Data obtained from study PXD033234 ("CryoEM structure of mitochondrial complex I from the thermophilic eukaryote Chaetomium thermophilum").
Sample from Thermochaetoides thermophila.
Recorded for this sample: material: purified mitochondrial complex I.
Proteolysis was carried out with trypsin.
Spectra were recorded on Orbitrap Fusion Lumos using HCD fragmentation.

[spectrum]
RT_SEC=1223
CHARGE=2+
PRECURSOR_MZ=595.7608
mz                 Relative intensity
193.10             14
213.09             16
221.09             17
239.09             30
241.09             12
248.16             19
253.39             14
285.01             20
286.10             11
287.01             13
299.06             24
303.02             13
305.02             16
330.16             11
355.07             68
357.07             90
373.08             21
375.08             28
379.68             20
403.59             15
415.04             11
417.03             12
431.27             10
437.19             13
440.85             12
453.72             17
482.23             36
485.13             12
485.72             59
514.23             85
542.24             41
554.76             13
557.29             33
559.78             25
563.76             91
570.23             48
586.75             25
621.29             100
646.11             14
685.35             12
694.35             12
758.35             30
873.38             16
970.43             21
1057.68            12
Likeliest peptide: YGPDHPEM(ox)TK
P(correct): 99%
Elemental formula: C51H75N13O18S
Cleavages seen: 6 of 9
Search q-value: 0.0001
Protein match: GPI ethanolamine phosphate transferase 3-like protein (CTHT_0023260, G0S4R5)
Residues: 309-318
Taxon: Chaetomium thermophilum
Order not fixed by the main ion series: P6-M8, T9-K10
Fragment annotation: a2 (193.10) | b2 (221.09) | y2 (248.16) | y6^2+ (379.68) | y7^2+ (437.19) | y8-CH4SO^2+ (453.72) | y9-CH4SO^2+ (482.23) | y8^2+ (485.72) | y9^2+ (514.23) | a5 (542.24) | y5-CH4SO (557.29) | prec-CH4SO^2+ (563.76) | b5 (570.23) | prec-H2O^2+ (586.75) | y5 (621.29) | y6-CH4SO (694.35) | y6 (758.35) | y7 (873.38) | y8 (970.43)